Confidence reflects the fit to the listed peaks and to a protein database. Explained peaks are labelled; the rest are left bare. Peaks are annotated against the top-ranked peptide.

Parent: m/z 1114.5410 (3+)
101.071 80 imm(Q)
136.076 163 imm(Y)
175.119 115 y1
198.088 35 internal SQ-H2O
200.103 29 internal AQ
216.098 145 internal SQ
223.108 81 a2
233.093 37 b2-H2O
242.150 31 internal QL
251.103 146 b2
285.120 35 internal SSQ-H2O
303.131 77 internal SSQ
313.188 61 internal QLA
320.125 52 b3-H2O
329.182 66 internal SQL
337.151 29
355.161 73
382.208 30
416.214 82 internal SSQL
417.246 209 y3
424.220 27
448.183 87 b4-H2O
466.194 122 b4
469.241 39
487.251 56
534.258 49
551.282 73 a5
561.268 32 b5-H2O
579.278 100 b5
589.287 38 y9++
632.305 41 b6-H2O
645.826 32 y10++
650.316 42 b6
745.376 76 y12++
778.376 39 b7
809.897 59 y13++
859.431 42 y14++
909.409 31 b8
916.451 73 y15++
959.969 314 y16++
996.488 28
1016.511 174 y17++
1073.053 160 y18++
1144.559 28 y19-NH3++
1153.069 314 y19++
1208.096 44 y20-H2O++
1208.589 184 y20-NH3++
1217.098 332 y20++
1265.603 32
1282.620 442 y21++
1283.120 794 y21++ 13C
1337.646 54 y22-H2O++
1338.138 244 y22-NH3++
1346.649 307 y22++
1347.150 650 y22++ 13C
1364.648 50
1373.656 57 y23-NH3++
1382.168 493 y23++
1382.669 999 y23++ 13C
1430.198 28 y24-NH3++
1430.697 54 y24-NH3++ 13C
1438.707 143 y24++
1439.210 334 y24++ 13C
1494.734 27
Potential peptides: {"YSSQLAQMQC[+57.0215]LISNVEAQLSEIRC[+57.0215]DLER": "99%"}
Modified residues: carbamidomethylation on C10 and carbamidomethylation on C24
Precursor mass error: +4.8 ppm
Explained intensity: 95%
From protein: Keratin, type I cuticular Ha6 (KRT36, O76013)
Species: Homo sapiens
Measured neutral mass: 3340.601 Da

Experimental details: The analysed material came from Homo sapiens. Sample conditions: material: stimulated saliva; extract: LysC and trypsin digest; method: nano-LC C18 reversed phase, Q Exactive HF, top12 DDA HCD. Proteolytic enzyme: trypsin. MS2 fragmentation method: HCD.